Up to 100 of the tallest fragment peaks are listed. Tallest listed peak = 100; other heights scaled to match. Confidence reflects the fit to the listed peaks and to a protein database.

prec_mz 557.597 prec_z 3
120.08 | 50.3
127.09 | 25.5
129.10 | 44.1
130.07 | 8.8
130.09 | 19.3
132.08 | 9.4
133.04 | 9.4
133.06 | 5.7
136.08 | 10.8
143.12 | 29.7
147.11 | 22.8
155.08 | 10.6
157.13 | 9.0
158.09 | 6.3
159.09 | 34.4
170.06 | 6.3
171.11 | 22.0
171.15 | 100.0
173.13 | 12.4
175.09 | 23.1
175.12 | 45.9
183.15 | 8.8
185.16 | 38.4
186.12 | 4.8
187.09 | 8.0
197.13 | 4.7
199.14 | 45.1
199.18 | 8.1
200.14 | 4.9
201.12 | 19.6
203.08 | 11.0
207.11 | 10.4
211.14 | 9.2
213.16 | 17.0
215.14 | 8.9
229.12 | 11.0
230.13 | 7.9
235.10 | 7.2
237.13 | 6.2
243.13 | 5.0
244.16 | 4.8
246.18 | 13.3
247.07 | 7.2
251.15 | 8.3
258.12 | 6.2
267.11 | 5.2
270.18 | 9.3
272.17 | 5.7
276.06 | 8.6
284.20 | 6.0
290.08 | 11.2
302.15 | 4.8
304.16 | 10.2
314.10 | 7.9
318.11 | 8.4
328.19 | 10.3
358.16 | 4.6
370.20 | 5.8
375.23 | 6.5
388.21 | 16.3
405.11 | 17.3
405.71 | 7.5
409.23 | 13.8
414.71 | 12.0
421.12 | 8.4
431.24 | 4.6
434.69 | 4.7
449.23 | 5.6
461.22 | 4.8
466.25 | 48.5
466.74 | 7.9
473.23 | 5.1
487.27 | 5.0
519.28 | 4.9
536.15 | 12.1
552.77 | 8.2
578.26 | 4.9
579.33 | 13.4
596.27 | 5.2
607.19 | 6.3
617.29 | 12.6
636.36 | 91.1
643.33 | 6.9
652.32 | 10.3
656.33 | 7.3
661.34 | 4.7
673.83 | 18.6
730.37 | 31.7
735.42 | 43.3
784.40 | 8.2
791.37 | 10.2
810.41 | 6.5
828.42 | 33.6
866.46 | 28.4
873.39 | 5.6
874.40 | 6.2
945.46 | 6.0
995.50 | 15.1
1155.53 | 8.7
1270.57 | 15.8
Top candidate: VVAMDC(+57.02)EMVGLGPHR
P(correct): 99%
Modifications: carbamidomethylation on C6; Formula: C69H115N21O21S3; Monoisotopic mass: 1669.7739 Da; Taxon: Homo sapiens; Precursor neutral mass: 1669.769 Da; Stretches of unproven order: P13-H14
Identified fragments:
* 133.04 = imm C(cam)
* 158.09 = y1-NH3
* 171.15 = a2
* 175.12 = y1
* 199.14 = b2
* 270.18 = b3
* 302.15 = int VAM
* 318.11 = int AMD
* 405.11 = int DC(+57.02)E
* 409.23 = y3
* 421.12 = int C(+57.02)EM
* 449.23 = y4-NH3
* 466.25 = y4
* 536.15 = int MDC(+57.02)E
* 579.33 = y5
* 636.36 = y6
* 735.42 = y7
* 866.46 = y8
* 995.50 = y9
* 1155.53 = y10
* 1270.57 = y11

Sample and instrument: Biological source: Homo sapiens. Method used for fragmentation: HCD.